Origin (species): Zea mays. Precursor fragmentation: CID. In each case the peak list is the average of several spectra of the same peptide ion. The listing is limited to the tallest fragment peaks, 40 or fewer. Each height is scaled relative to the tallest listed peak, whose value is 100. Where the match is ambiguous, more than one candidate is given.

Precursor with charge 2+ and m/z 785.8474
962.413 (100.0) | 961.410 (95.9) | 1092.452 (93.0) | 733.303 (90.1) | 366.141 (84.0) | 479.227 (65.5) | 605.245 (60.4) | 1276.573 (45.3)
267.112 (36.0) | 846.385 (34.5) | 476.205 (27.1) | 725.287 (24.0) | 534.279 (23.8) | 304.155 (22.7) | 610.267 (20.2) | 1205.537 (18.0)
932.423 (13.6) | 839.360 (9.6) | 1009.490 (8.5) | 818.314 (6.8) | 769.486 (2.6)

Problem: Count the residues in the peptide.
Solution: Its length is 13 residues.

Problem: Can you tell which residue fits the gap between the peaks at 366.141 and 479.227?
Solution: For a gap of 113.086, the match is leucine or isoleucine (L/I), with residue mass 113.084.

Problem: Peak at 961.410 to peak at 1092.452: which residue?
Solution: A difference of 131.042 is observed; it matches methionine (M), residue mass 131.040.

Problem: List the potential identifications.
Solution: YMALMDLQEGN[Deamidated]ER
Chance of being right: 0.99

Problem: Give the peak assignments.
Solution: 267.112 a2, 304.155 y2, 366.141 b3, 476.205 y4, 479.227 b4, 605.245 y5, 610.267 b5, 725.287 b6, 733.303 y6, 846.385 y7, 961.410 y8, 962.413 y8 isotope, 1092.452 y9, 1205.537 y10, 1276.573 y11

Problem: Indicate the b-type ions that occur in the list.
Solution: b3, b4, b5 and b6.

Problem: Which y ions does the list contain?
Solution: y2, y4, y5, y6, y7, y8, y9, y10 and y11.

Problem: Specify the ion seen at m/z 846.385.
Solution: The peak at m/z 846.385 is y7: the last 7 residues (LQEGNER), charge 1+.